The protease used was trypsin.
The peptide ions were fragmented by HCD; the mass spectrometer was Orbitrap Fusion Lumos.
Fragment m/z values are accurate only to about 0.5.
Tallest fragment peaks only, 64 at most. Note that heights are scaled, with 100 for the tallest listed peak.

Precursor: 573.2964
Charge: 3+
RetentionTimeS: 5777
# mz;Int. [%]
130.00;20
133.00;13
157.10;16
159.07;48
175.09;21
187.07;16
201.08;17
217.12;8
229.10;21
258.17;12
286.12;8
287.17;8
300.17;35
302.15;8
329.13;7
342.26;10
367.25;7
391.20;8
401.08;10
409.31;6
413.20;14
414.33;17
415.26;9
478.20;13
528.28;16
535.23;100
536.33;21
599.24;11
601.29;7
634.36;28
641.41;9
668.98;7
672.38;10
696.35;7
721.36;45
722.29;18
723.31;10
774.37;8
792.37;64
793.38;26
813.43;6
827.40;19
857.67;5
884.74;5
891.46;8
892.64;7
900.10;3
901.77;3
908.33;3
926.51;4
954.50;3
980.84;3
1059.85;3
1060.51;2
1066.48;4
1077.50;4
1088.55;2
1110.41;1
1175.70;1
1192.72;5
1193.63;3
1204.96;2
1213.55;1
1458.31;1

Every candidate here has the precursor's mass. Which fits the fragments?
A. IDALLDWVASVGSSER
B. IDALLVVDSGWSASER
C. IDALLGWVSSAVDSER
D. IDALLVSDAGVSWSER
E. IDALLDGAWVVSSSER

A: IDALLDWVASVGSSER. Matches among the b and y ions: 16 for A, 8 for B, 6 for C, 8 for D and 9 for E.

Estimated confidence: 99%
Annotated peaks: {"157.10": "y1-18", "159.07": "Imm-W", "175.09": "y1", "201.08": "a2", "229.10": "b2", "286.12": "y2-18", "300.17": "b3", "391.20": "y3", "413.20": "b4", "414.33": "b7^2", "478.20": "y4", "535.23": "y5", "536.33": "y5 M+1", "634.36": "y6", "641.41": "b6", "721.36": "y7", "722.29": "y7 M+1", "774.37": "y8-18", "792.37": "y8", "793.38": "y8 M+1", "827.40": "b7", "891.46": "y9", "926.51": "b8", "1066.48": "b10-18", "1077.50": "y10", "1192.72": "y11", "1193.63": "y11 M+1"}